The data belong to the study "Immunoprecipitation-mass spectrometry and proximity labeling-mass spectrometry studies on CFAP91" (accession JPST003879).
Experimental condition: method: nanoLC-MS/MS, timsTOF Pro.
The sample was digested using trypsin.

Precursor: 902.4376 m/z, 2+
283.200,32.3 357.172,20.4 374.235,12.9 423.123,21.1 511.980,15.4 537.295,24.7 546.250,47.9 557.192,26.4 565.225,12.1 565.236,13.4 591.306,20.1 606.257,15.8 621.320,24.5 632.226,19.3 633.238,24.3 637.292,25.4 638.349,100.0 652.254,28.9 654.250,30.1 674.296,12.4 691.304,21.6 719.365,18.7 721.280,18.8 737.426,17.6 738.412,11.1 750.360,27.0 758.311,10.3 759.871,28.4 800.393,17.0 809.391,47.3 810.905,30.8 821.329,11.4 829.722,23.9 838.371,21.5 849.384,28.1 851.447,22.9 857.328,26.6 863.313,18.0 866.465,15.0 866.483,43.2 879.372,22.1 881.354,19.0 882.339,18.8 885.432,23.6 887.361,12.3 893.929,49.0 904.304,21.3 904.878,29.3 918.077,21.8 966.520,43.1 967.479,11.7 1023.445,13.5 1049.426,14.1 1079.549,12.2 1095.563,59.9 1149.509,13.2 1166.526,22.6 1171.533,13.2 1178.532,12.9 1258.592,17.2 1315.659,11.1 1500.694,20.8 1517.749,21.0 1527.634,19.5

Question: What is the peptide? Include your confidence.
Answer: SVTSNGYETQVTYNLK (prob. 0.99)

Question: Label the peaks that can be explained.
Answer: 638.349 = y5 | 1095.563 = y9 | 893.929 = parent-NH3^2 | 546.250 = b6 | 809.391 = y14^2 | 966.520 = y8 | 750.360 = y13-NH3^2 | 537.295 = y4 | 621.320 = y5-NH3 | 1166.526 = b11 | 691.304 = b7-H2O | 838.371 = b8 | 357.172 = b4-H2O | 1527.634 = b14-NH3 | 737.426 = y6 | 800.393 = y14-H2O^2 | 1149.509 = b11-NH3 | 374.235 = y3 | 821.329 = b8-NH3 | 1315.659 = y11

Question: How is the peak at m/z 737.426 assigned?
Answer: m/z 737.426, ion y6, the last 6 residues (VTYNLK), charge 1+.